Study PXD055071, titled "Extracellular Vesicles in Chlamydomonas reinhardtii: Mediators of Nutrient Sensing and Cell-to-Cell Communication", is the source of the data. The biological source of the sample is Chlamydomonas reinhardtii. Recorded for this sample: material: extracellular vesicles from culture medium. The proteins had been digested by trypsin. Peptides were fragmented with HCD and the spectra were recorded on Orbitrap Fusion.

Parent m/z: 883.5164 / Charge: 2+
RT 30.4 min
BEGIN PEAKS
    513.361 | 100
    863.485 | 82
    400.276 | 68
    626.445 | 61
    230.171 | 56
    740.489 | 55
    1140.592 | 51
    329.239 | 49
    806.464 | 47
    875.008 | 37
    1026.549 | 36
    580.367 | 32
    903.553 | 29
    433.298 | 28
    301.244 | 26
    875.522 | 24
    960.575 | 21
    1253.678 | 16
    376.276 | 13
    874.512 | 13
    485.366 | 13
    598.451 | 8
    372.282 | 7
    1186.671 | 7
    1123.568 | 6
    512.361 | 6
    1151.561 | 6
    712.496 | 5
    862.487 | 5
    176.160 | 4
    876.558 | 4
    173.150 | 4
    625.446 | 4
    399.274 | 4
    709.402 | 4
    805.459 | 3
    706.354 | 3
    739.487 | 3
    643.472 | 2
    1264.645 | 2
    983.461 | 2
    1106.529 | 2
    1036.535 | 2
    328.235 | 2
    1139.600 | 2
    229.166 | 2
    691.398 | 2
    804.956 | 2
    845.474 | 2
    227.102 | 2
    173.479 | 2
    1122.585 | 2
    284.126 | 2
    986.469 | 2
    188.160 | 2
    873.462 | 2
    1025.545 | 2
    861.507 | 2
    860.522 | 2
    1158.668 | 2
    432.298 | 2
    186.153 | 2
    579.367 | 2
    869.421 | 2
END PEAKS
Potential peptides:
- (tmt)-VALINYGPEFGK(tmt) (confidence 0.99)
Molecular formula: C78[13C]8H134N16[15N]2O21
Mass error: +0.1 ppm
Share of listed intensity explained: 89%
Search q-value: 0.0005
Protein: Large ribosomal subunit protein eL14 domain-containing protein (CHLRE_17g701200v5, A8IQE3)
Stretches of unproven order: P8-E9
Explained peaks: 227.102 -> int(PE), 230.171 -> whole tag, 284.126 -> int(GPE), 301.244 -> a1, 329.239 -> b1, 372.282 -> a2, 376.276 -> y1, 400.276 -> b2, 433.298 -> y2, 485.366 -> a3, 513.361 -> b3, 580.367 -> y3, 598.451 -> a4, 626.445 -> b4, 691.398 -> y4-H2O, 712.496 -> a5, 740.489 -> b5, 806.464 -> y5, 845.474 -> y6-H2O, 863.485 -> y6, 874.512 -> prec-H2O 2+, 875.008 -> prec-NH3 2+, 903.553 -> b6, 960.575 -> b7, 1026.549 -> y7, 1122.585 -> y8-H2O, 1123.568 -> y8-NH3, 1140.592 -> y8, 1158.668 -> a9, 1186.671 -> b9, 1253.678 -> y9